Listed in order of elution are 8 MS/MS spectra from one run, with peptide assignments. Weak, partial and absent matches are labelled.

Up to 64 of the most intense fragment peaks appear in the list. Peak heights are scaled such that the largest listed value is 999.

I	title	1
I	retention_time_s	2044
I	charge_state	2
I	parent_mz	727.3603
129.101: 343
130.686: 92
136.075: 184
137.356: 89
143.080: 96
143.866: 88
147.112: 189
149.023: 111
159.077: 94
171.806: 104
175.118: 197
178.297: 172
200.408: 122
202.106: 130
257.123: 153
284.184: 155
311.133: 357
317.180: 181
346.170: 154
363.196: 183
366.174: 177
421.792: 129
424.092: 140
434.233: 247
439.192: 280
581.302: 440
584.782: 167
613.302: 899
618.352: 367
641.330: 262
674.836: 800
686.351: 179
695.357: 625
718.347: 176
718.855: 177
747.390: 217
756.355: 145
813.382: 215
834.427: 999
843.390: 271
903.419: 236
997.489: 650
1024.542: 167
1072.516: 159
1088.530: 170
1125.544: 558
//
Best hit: LDHK[Carbamidomethyl]FDLM[Oxidation]YAK
Conf.: 75%
Next best: -
Identified fragments:
- 129.101: y1-H2O
- 136.075: Y immonium
- 147.112: y1
- 366.174: b3
- 581.302: y9-CH4SO^2
- 613.302: y9^2
- 641.330: y5
- 695.357: p-CH4SO^2
- 718.347: p-H2O^2
- 718.855: p-H2O^2+i
- 756.355: y6
- 813.382: b6
- 903.419: y7
- 1024.542: y8-CH4SO
- 1088.530: y8

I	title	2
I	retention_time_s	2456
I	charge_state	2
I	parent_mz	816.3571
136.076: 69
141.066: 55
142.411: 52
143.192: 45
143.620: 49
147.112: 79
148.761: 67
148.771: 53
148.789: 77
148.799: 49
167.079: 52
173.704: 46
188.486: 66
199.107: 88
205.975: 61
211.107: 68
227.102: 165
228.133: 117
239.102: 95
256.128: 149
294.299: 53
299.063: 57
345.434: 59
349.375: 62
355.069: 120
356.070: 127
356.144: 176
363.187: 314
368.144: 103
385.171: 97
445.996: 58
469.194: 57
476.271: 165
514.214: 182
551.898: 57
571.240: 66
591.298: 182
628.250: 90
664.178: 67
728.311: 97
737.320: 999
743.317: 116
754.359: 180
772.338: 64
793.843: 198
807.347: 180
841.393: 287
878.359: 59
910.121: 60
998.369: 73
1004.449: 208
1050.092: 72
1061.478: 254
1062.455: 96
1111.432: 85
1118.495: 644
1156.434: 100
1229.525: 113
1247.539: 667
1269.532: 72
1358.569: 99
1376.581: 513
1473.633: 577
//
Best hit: [Carbamidomethyl]-TPEEGGYSYDISEK
Conf.: 75%
Next best: -
Identified fragments:
- 136.076: Y immonium
- 147.112: y1
- 199.107: internal PE-CO
- 227.102: internal PE
- 228.133: a2
- 256.128: b2
- 356.144: internal PEE
- 363.187: y3
- 385.171: b3
- 476.271: y4
- 514.214: b4
- 571.240: b5
- 591.298: y5
- 628.250: b6
- 728.311: y13-H2O^2
- 737.320: y13^2
- 754.359: y6
- 807.347: p-H2O^2
- 841.393: y7
- 878.359: b8
- 1004.449: y8
- 1061.478: y9
- 1118.495: y10
- 1156.434: b10
- 1229.525: y11-H2O
- 1247.539: y11
- 1269.532: b11
- 1358.569: y12-H2O
- 1376.581: y12
- 1473.633: y13

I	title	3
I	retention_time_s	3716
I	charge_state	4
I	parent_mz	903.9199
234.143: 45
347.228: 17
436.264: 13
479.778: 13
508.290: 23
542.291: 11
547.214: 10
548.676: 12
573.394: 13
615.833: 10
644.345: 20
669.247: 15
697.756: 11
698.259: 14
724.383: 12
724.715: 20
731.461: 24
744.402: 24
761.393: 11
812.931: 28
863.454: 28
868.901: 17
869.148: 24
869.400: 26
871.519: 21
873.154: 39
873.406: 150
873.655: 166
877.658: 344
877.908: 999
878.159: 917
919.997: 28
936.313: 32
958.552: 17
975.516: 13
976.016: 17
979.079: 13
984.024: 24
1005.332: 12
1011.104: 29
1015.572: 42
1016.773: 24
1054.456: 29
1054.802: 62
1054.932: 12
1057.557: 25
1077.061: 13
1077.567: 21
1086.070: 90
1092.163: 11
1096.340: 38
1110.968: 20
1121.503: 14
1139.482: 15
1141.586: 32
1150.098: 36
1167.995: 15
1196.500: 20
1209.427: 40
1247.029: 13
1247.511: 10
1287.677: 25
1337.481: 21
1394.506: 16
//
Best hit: no peptide assigned

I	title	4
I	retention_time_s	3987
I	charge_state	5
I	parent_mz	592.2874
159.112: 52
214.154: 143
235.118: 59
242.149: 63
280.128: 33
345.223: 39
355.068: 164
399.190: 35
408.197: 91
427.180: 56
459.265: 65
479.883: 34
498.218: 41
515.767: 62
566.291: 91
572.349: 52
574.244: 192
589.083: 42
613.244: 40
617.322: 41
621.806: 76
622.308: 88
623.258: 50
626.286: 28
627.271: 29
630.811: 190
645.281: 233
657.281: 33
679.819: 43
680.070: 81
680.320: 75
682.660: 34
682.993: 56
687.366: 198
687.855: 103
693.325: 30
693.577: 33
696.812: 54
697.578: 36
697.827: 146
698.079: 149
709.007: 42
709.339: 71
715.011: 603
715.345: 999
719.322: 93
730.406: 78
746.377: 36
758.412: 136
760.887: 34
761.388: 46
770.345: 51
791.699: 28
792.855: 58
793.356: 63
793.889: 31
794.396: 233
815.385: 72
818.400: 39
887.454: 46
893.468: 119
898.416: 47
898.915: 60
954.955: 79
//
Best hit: [Carbamidomethyl]-LATDKNDPHLC[Carbamidomethyl]DFIETHYLNEQVK
Conf.: 70%
Next best: -
Identified fragments:
- 214.154: a2
- 242.149: b2
- 399.190: b7-H2O^2
- 408.197: b7^2
- 479.883: b12^3
- 515.767: y8^2
- 566.291: y9^2
- 617.322: y5
- 621.806: y10-H2O^2
- 622.308: y10-H2O^2+i
- 623.258: internal PHLC[Carbamidomethyl]D
- 630.811: y10^2
- 682.660: y16^3
- 682.993: y16^3+i
- 715.011: y17^3
- 715.345: y17^3+i
- 719.322: b12^2
- 730.406: y6
- 760.887: y12^2
- 761.388: y12^2+i
- 792.855: b13^2
- 793.356: b13^2+i
- 815.385: b7
- 818.400: y13^2
- 893.468: y7
- 898.416: y14^2
- 898.915: y14^2+i
- 954.955: y15^2

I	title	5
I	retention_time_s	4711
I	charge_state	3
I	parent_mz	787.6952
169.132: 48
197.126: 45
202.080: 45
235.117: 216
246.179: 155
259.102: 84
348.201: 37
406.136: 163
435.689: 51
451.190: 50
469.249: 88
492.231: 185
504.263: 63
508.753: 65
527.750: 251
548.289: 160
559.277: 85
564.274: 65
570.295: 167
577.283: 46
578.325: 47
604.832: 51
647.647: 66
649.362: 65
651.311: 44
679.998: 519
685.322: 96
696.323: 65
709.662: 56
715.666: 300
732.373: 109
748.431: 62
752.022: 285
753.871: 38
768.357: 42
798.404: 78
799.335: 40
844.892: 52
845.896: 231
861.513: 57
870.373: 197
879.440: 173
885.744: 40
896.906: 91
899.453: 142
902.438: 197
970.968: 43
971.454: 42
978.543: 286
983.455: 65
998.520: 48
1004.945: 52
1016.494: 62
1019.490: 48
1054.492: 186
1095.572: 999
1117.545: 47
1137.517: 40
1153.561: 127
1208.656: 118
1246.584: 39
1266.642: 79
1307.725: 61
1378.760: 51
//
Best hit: no reliable match

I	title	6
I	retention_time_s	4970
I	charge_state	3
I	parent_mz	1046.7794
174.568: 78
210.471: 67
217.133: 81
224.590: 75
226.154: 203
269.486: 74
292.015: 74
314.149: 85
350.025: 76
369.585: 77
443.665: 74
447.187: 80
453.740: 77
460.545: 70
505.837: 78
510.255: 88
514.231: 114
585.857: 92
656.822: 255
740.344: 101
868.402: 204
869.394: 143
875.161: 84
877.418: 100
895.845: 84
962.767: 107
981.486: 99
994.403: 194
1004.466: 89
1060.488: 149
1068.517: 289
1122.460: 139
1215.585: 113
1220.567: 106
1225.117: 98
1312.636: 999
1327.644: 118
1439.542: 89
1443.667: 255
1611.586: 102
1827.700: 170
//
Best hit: C[Pyro-carbamidomethyl]KLEEM[Oxidation]GFQDSDGDSQPFSLQETYEAK
Conf.: 35%
Next best: -
Identified fragments:
- 510.255: y4
- 514.231: b4
- 656.822: y11^2
- 740.344: y6
- 868.402: y7
- 981.486: y8
- 994.403: b8
- 1068.517: y9
- 1122.460: b9
- 1215.585: y10
- 1312.636: y11
- 1439.542: b12
- 1611.586: b14

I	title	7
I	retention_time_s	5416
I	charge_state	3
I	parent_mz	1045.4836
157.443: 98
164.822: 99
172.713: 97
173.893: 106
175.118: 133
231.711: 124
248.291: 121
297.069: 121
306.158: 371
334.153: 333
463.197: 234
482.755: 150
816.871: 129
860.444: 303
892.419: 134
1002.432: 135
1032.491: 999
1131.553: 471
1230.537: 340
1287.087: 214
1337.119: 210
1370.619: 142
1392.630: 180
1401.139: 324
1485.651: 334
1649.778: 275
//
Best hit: FWEVISDEH[Carbamidomethyl]GIDPSGNYVGDSDLQLER
Conf.: 25%
Next best: FWEVISDE[Carbamidomethyl]HGIDPSGNYVGDSDLQLER 5%; FWEVISD[Carbamidomethyl]EHGIDPSGNYVGDSDLQLER 5%
Positional isomers that this scan does not fully resolve.
Identified fragments, assuming the first:
- 175.118: y1
- 306.158: a2
- 334.153: b2
- 463.197: b3
- 816.871: y15-NH3^2
- 860.444: y7
- 1002.432: b17^2
- 1032.491: y9
- 1131.553: y10
- 1230.537: y22^2
- 1287.087: y23^2
- 1370.619: b11
- 1392.630: y25-NH3^2
- 1401.139: y25^2
- 1485.651: b12
- 1649.778: y15

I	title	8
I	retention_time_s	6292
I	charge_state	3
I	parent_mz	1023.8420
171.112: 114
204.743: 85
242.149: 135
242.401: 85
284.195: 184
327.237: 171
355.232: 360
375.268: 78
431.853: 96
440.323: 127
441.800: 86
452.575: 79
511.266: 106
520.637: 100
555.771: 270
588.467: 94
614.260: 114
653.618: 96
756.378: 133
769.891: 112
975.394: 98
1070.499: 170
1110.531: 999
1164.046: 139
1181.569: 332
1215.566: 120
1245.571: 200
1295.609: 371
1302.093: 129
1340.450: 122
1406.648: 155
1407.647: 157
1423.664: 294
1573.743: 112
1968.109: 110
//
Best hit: LGLALNYSVFYYEIQNAPEQAC[Carbamidomethyl]H[Carbamidomethyl]LAK
Conf.: 35%
Next best: -
Identified fragments:
- 171.112: b2
- 242.149: internal IQ
- 284.195: b3
- 327.237: a4
- 355.232: b4
- 555.771: y9^2
- 756.378: y6
- 1110.531: y9
- 1181.569: y10
- 1295.609: y11
- 1406.648: y12-NH3
- 1407.647: y12-NH3+i
- 1423.664: y12

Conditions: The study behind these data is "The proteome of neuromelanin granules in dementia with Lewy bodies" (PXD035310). The sample material stems from Homo sapiens. Proteins were cut into peptides with trypsin. Mass spectrometer Orbitrap Fusion Lumos, fragmentation HCD.